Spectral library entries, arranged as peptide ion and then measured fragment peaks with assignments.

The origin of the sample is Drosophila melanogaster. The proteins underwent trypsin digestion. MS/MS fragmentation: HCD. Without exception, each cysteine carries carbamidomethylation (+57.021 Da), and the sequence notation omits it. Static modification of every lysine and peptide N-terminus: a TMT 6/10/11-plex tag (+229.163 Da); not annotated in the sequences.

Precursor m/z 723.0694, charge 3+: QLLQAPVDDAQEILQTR
101.071 20 = Imm-Q / 106.119 12 / 106.121 8 / 120.081 31
120.740 13 / 122.575 7 / 136.076 34 / 138.606 14
158.093 7 = y(1)-NH3 / 169.098 10 = internal-AP / 169.133 34 = internal-PV-CO / 175.119 31 = y(1)
176.160 11 / 188.656 14 / 197.128 11 = internal-PV / 214.703 7
222.052 7 / 230.170 55 = intact tag / 230.176 12 / 238.155 8
259.140 10 = y(2)-NH3 / 262.151 16 / 271.670 11 / 276.167 10 = y(2)
281.090 7 / 287.505 8 / 301.984 16 / 310.838 7
312.155 14 = internal-PVD / 329.146 10 = internal-AQE / 330.234 11 = a(1) / 334.836 8
336.330 8 / 358.228 81 = b(1) / 371.193 10 = internal-QEI / 387.198 10 = y(3)-NH3
404.225 8 = y(3) / 427.182 17 = internal-PVDD / 443.318 11 = a(2) / 462.517 7
471.313 100 = b(2) / 498.220 8 = internal-PVDDA / 510.957 8 / 517.309 12 = y(4)
526.496 8 / 572.990 8 / 584.398 59 = b(3) / 630.393 21 = y(5)
676.389 9 / 684.459 10 = a(4) / 712.456 61 = b(4) / 738.474 11
747.426 8 / 759.435 14 = y(6) / 783.494 22 = b(5) / 944.715 9
958.372 9 / 958.531 17 = y(8) / 1019.869 7 / 1100.002 10
1127.002 8 / 1365.683 8 / 1450.757 9 / 1579.402 8
Match confidence: firm, 99%

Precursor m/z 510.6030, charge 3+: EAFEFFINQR
102.055 5 = Imm-E / 103.055 7 / 106.112 1 / 116.071 3
120.081 100 = Imm-F / 120.729 1 / 120.731 2 / 132.077 3
138.595 1 / 154.061 1 / 158.092 3 = y(1)-NH3 / 160.734 1
160.737 1 / 175.119 12 = y(1) / 176.160 1 / 188.639 1
226.082 2 / 230.170 8 = intact tag / 230.176 1 / 233.165 4 = internal-FI-CO
243.109 4 = internal-NQ / 252.098 1 / 261.160 1 = internal-FI / 267.149 5 = internal-FF-CO
268.140 3 / 269.124 3 / 271.649 1 / 277.119 1 = internal-FE
286.151 4 = y(2)-NH3 / 295.144 1 = internal-FF / 296.134 1 / 301.971 3
303.178 3 = y(2) / 304.275 1 / 307.103 1 / 323.134 1
324.130 2 / 331.218 8 = a(1) / 359.212 22 = b(1) / 365.157 2
366.141 2 / 383.167 4 / 400.194 5 = y(3)-NH3 / 402.255 8 = a(2)
417.220 12 = y(3) / 428.189 1 / 429.247 1 / 430.250 27 = b(2)
513.278 1 = y(4)-NH3 / 530.305 14 = y(4) / 549.324 10 = a(3) / 577.319 18 = b(3)
677.373 7 = y(5) / 678.366 10 = a(4) / 705.359 1 / 706.361 17 = b(4)
807.423 1 = y(6)-NH3 / 824.442 3 = y(6) / 825.435 3 = a(5) / 853.431 2 = b(5)
974.010 1 / 1367.652 1
Match confidence: firm, 99%

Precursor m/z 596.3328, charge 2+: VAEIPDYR
110.072 30 / 112.087 9 = Imm-R-NH3 / 113.071 5 / 115.087 8
116.071 7 / 120.081 41 / 136.076 40 = Imm-Y / 147.113 14
158.093 16 = y(1)-NH3 / 159.077 5 / 159.092 7 / 171.077 5
173.150 8 / 175.119 48 = y(1) / 181.061 5 / 183.113 5
186.153 6 / 188.160 5 / 200.140 6 / 201.087 5
201.124 6 / 206.093 7 / 213.087 9 / 215.139 8
226.119 7 / 230.171 100 = intact tag / 232.141 9 / 248.181 12
273.176 5 / 274.188 18 / 301.244 15 = a(1) / 317.203 10
321.156 11 = y(2)-NH3 / 329.239 18 = b(1) / 338.183 83 = y(2) / 343.255 6
376.277 15 / 400.276 9 = b(2) / 428.308 18 / 430.286 5
431.291 6 / 437.350 5 / 445.262 16 / 477.307 5
501.324 7 = a(3) / 516.336 7 / 520.330 13 / 529.319 36 = b(3)
533.236 7 = y(4)-NH3 / 543.372 6 / 544.331 12 / 544.375 6
575.290 6 / 575.376 11 / 635.357 9 / 642.404 13 = b(4)
645.423 5 / 663.347 6 = y(5) / 704.423 6 / 705.423 7
854.485 11 = b(6) / 1034.530 8 / 1036.533 8 / 1037.536 12
Match confidence: firm, 99%

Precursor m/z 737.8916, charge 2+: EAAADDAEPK
106.124 17 / 106.126 8 / 112.479 8 / 114.245 8
115.391 8 / 120.746 14 / 123.842 9 / 138.610 10
138.613 10 / 142.779 7 / 144.345 8 / 144.702 9
159.582 8 / 160.756 13 / 164.345 8 / 188.160 18
188.667 8 / 199.534 10 / 212.006 9 / 212.017 24
212.027 41 / 212.033 53 / 212.037 11 / 218.150 7
224.735 8 / 230.170 100 = intact tag / 265.632 9 / 271.679 9
291.912 8 / 316.199 10 / 331.218 31 = a(1) / 335.564 8
359.212 40 = b(1) / 376.276 19 = y(1) / 402.255 18 = a(2) / 430.250 25 = b(2)
432.026 9 / 463.257 9 / 473.329 60 = y(2) / 517.799 10
687.349 25 = b(5) / 802.377 29 = b(6) / 862.575 10 / 870.695 11
925.045 9 / 1105.234 11 / 1214.250 11 / 1252.018 14
1426.044 8
Match confidence: firm, 99%